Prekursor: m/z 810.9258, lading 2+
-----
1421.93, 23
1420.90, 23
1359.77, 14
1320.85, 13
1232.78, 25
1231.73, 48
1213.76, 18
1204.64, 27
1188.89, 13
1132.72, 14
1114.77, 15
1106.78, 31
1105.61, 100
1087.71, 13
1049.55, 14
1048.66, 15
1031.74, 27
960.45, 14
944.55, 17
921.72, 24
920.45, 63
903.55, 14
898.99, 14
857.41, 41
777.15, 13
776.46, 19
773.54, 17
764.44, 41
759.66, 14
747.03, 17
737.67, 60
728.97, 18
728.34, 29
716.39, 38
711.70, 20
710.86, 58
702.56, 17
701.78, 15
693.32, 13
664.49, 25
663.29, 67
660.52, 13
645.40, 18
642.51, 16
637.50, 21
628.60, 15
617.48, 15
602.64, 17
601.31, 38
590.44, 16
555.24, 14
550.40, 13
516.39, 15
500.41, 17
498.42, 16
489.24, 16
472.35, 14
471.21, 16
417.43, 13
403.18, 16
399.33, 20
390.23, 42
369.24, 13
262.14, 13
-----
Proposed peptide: TVTDVGKGVSSTVKNE
P(correct): 99%
Chemical formula: C67H117N19O27; Monoisotopic mass: 1619.8366 Da; Error: +0.3 ppm; Bonds covered: 13 of 15; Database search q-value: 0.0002; From protein: Meiotically up-regulated protein C8C9.04 (SPAC8C9.04, O14273); Protein positions: 405-420; Species: Schizosaccharomyces pombe; Measured neutral mass: 1619.837 Da; Residues the ladder does not order: T1-V2, G8-V9
Fragment annotation: y2 at 262.14 | y3 at 390.23 | y4 at 489.24 | y5 at 590.44 | y7 at 764.44 | y9 at 920.45 | y10 at 1048.66 | y11 at 1105.61 | y12 at 1204.64 | y13^2 at 660.52 | y14 at 1420.90 | y14^2 at 710.86 | b5 at 516.39 | b9 at 857.41 | b10 at 944.55 | b12 at 1132.72 | b13 at 1231.73 | b14 at 1359.77 | b15^2 at 737.67 | b6-18 at 555.24 | b13-18 at 1213.76 | y11 isotope at 1106.78 | b13 isotope at 1232.78 | y14 isotope at 1421.93

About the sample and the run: This sample is of Schizosaccharomyces pombe OY26 origin. Experimental condition: strain: oy26; material: whole cell lysate; extract: in-gel digest with GluC. Protein digestion was performed with Glu-C. Note that the data were acquired on LTQ Orbitrap Elite with CID fragmentation. Fragment tolerance: 0.5 m/z.